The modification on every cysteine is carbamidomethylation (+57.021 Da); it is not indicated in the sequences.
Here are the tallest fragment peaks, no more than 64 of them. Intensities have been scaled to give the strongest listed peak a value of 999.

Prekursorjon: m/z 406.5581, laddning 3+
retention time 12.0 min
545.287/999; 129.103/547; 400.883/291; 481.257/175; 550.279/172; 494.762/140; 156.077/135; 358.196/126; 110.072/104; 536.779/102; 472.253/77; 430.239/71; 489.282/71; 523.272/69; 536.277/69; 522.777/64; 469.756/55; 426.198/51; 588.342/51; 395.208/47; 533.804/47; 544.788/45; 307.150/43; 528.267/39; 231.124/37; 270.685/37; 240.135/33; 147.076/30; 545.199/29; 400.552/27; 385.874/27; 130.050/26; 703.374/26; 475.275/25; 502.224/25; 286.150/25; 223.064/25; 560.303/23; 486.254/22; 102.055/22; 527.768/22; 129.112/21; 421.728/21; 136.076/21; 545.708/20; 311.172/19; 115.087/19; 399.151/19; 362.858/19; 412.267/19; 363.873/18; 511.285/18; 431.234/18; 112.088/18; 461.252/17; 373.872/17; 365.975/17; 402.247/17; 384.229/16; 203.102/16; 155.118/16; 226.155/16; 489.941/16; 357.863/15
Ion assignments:
147.076: y1
402.247: y3
489.282: y4
588.342: y5
703.374: y6
430.239: y7++
494.762: y8++
545.287: y9++
130.050: y1-NH3
286.150: y2-NH3
472.253: y4-NH3
421.728: y7-NH3++
486.254: y8-NH3++
536.277: y9-H2O++
536.779: y9-NH3++
307.150: b5-NH3++
400.552: precursor-H2O+++
400.883: precursor-NH3+++
502.224: internal TERD
102.055: immonium E
112.088: immonium R-NH3
129.112: immonium R
Assignment: KTERDVSVRQ
Certainty: almost certain
PTMs: none
Chemical formula: C49H88N18O18
Precursor mass error: +0.1 ppm
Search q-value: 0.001
Observed mass: 1216.652 Da
Cleavage: one end was not made by the enzyme
Order taken from the database: V8-R9

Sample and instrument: Organism of origin: Homo sapiens. Sample details: material: prefrontal cortex, sarkosyl-insoluble filament extract; clinical group: FTLD-TDP type C; extract: sarkosyl-insoluble, chymotrypsin digest; fraction: 5. Proteins were digested with chymotrypsin. The instrument in this experiment was Q Exactive Plus; ions were fragmented by HCD.